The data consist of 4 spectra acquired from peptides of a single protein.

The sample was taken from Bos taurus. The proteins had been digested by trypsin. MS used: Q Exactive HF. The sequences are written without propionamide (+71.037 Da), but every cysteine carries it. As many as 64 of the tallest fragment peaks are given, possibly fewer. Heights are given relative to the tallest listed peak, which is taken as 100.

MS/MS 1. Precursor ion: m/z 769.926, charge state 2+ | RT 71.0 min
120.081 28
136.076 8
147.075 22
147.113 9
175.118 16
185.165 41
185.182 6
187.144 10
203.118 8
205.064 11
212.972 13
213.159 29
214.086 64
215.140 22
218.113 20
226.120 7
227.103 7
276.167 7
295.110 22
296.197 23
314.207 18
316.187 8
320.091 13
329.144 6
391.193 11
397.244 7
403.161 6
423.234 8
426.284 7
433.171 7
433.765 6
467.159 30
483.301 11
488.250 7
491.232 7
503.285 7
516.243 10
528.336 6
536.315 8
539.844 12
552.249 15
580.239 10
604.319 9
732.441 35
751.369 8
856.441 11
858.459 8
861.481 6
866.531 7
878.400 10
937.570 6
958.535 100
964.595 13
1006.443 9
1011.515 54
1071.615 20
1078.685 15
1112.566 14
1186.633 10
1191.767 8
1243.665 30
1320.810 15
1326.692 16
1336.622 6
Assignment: IVTLTPFYTIENK - very strong
Peak identities: 120.081 Imm-F, 136.076 Imm-Y, 147.113 y1, 185.165 a2, 213.159 b2, 296.197 b3-H2O, 314.207 b3, 316.187 internal TLT, 503.285 y4, 528.336 b5, 751.369 internal PFYTIE, 1011.515 y8, 1112.566 y9, 1326.692 y11

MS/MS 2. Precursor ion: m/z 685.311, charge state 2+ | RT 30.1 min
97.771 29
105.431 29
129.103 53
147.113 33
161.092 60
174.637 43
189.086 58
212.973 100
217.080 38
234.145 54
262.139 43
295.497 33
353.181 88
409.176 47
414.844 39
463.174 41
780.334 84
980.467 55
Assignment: TSNSSLEEIM[+15.9949]DK - very strong
Peak identities: 129.103 y1-H2O, 147.113 y1, 161.092 a2, 189.086 b2, 262.139 y2, 409.176 y3, 780.334 y6, 980.467 y8

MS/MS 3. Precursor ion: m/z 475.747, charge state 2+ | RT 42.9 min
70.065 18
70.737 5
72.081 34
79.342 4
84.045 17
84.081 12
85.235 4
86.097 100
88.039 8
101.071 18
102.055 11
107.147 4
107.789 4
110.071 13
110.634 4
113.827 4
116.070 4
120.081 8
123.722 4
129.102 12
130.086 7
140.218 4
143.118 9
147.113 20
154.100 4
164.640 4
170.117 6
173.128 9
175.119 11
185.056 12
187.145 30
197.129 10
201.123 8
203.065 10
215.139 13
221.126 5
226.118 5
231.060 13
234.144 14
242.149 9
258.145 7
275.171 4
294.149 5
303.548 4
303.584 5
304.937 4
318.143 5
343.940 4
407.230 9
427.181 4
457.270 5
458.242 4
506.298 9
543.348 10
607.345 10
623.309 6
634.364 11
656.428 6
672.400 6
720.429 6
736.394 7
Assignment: DDLTVLM[+15.9949]K - very strong
Peak identities: 72.081 Imm-V, 84.081 Imm-K-NH3, 86.097 Imm-L/I, 88.039 a1, 129.102 y1-H2O, 130.086 y1-NH3, 147.113 y1, 203.065 a2, 231.060 b2, 294.149 y2, 407.230 y3, 427.181 b4-H2O, 506.298 y4, 543.348 y5-CH4SO, 607.345 y5, 656.428 y6-CH4SO, 720.429 y6

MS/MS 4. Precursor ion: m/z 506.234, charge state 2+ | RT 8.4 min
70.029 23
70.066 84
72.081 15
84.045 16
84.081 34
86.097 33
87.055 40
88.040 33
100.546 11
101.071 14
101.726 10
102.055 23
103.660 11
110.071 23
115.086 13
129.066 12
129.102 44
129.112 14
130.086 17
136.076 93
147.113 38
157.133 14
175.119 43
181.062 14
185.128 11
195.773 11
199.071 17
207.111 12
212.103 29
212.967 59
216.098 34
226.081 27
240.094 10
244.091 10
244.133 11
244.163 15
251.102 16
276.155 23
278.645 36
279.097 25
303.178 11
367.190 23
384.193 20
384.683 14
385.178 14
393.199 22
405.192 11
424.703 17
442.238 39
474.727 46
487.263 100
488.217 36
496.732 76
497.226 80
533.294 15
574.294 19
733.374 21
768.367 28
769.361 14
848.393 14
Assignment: YDAEKEEK - very strong
Peak identities: 84.045 Imm-E-H2O, 84.081 Imm-K-NH3, 88.040 Imm-D, 102.055 Imm-E, 129.102 y1-H2O, 130.086 y1-NH3, 136.076 Imm-Y, 147.113 y1, 251.102 a2, 276.155 y2, 279.097 b2, 367.190 y6++, 405.192 y3, 424.703 y7++, 497.226 parent-H2O++, 533.294 y4, 733.374 y6, 848.393 y7

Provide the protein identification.
Vacuolar protein sorting 13 homolog C (VPS13C, E1BPX1).